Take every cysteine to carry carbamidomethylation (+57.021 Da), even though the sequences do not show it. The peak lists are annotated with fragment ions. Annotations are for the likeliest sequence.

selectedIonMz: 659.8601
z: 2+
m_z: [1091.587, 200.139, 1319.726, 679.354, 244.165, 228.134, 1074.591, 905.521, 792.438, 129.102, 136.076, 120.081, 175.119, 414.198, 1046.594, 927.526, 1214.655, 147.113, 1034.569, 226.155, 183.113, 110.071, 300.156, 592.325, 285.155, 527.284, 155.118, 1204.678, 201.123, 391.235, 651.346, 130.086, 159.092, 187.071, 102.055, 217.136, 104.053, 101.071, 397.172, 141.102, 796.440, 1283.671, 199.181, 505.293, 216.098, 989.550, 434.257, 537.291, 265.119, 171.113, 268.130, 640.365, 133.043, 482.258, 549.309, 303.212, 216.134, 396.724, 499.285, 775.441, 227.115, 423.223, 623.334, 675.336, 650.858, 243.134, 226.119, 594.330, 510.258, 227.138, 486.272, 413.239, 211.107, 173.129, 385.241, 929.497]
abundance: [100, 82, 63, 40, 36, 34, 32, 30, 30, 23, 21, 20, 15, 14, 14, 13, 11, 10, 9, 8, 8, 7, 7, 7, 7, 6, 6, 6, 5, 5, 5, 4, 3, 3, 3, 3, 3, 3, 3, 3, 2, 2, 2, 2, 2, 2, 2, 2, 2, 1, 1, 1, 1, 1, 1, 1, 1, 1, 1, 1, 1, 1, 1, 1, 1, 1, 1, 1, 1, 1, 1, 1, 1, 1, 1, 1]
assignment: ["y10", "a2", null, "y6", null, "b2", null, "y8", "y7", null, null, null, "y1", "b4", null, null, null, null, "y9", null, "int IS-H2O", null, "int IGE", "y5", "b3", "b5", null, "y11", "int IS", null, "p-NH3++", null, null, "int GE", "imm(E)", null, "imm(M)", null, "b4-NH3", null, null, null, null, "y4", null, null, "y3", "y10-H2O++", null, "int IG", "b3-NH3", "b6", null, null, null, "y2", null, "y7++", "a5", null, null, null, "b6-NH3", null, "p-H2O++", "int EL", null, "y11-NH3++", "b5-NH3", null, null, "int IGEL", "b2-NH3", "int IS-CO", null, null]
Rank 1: NIGELISSAMKR
Confidence: 0.99
Modified residues: none
Protein's organism: Nematostella vectensis
Neutral mass: 1317.706 Da
Order not shown by the fragments: none

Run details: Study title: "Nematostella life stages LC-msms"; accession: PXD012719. Organism(s): Nematostella vectensis. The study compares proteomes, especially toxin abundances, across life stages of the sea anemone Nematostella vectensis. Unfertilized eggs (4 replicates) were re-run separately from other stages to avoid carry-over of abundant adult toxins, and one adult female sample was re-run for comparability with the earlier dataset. Proteolysis was carried out with trypsin. The instrument in this experiment was Q Exactive. Peaks come from MaxQuant's processed lists, in which most multiply charged fragments are given as 1+.